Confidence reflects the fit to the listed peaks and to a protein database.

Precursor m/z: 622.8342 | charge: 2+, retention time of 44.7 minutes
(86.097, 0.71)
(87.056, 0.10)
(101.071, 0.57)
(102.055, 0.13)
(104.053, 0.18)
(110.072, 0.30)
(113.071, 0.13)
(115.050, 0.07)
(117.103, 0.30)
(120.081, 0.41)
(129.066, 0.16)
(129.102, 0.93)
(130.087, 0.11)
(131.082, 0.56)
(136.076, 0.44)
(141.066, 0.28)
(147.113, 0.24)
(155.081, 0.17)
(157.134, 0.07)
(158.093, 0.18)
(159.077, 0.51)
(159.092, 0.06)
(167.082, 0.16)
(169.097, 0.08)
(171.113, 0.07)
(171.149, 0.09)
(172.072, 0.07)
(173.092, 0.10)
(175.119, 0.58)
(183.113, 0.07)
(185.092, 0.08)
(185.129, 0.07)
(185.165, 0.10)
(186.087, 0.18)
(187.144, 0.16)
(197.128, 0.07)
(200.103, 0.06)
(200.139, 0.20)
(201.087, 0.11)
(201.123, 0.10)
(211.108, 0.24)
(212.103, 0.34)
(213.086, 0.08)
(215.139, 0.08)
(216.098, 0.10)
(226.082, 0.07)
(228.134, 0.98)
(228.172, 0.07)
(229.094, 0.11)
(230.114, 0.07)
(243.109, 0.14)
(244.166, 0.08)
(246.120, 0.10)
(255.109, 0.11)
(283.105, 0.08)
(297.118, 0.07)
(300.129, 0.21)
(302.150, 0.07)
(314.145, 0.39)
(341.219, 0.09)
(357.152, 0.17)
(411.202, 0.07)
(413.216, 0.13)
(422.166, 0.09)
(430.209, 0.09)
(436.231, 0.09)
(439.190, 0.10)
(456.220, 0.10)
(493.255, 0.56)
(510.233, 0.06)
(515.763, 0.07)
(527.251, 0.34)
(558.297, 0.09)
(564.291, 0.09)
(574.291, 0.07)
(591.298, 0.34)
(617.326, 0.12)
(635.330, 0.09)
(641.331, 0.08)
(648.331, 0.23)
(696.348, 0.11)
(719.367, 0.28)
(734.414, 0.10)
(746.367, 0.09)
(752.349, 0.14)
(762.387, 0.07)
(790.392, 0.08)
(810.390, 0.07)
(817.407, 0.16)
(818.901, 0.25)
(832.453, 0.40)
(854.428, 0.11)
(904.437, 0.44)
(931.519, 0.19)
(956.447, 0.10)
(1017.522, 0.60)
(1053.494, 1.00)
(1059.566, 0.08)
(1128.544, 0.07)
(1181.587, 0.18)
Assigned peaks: {"y1 +R": 175.119, "y6": 648.331, "y7 +A": 719.367, "y8 +L": 832.453, "y9 +V": 931.519, "b2 +NA": 186.087, "b3 +Q": 314.145, "b4 +V": 413.216, "b3-NH3": 297.118, "a1": 87.056, "a2": 158.093, "Imm-L/I": 86.097, "Imm-Q": 101.071, "Imm-E": 102.055}
Candidate peptides:
- NAQVLAGELSSR (fairly confident, 95%)
Modified residues: none; Calculated mass: 1243.6521 Da; Mass error: +1.4 ppm; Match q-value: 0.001
Likely interfering peptide: ASAGGNQVKPGFQMGGGFR (3+, m/z 622.64): b2 159.077, b3 230.114, y4 436.231, y5 493.255, y7 752.349, y9 956.447, y10 1053.494, y11 1181.587

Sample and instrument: The analysed material came from Ectocarpus siliculosus. Experimental condition: strain: Ec32; material: histones from isolated nuclei; extract: acid-extracted histones, SDS-PAGE gel band, protease digest. Peptides were produced with trypsin as the protease. Note that the data were acquired on Q Exactive HF-X with HCD fragmentation.